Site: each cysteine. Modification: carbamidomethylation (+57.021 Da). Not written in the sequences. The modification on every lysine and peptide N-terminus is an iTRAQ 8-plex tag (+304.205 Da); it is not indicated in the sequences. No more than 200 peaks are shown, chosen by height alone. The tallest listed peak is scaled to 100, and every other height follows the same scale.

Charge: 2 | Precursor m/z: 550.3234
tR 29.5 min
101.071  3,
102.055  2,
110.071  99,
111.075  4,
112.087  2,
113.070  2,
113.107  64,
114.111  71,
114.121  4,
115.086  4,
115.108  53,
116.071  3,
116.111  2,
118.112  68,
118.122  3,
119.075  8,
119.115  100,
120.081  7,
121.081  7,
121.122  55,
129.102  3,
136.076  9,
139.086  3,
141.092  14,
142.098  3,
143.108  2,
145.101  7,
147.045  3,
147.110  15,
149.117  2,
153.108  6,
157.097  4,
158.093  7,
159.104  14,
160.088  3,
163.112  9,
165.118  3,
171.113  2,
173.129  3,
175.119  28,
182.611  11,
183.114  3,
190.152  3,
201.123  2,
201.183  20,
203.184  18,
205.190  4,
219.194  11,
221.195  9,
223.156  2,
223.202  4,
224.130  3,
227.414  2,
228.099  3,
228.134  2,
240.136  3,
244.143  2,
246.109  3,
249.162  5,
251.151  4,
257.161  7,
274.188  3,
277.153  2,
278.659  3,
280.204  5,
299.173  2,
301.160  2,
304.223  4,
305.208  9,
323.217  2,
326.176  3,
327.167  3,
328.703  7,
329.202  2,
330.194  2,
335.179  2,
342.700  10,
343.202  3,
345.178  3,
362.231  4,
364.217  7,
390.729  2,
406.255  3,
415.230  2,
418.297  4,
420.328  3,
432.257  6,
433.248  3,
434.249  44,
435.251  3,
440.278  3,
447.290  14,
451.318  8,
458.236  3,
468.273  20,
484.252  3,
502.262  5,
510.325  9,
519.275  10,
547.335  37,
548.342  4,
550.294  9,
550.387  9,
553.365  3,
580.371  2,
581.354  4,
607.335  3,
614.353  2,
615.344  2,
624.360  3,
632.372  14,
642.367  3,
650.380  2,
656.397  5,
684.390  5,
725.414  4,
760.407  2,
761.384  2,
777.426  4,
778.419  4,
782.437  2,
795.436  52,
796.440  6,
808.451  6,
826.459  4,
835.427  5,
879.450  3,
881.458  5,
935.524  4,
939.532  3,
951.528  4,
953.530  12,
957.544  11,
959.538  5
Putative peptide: YISGTVR
Certainty: secure
Alternatives: none found
Molecular formula: C42[13C]7H82N13[15N]O14
Error: -1.6 ppm
Share of listed intensity explained: 43%
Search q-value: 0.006
Observed mass: 1098.632 Da
Annotation: R-NH3 immonium 112.087 | reporter 113.107 | reporter 114.111 | reporter 114.121 | reporter 115.108 | reporter 116.111 | reporter 118.112 | reporter 118.122 | reporter 119.115 | reporter 121.122 | Y immonium 136.076 | y1-NH3 158.093 | y1 175.119 | y2-NH3 257.161 | y2 274.188 | y4-NH3 415.230 | y4 432.257 | a1 440.278 | b1 468.273 | y5-NH3 502.262 | a2 553.365 | b2 581.354 | y6-NH3 615.344 | y6 632.372 | b3-H2O 650.380 | b4 725.414 | b5-H2O 808.451 | b5 826.459

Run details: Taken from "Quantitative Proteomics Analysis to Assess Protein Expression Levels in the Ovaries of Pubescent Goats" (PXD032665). Sample organism: Capra hircus. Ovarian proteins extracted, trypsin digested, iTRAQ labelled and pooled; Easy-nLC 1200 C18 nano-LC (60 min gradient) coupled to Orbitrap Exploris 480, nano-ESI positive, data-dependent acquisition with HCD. Recorded for this sample: strain: Anhui white goat; material: ovary; itraq mix: prepubertal and pubertal ovaries. Enzymatic digestion was performed using trypsin.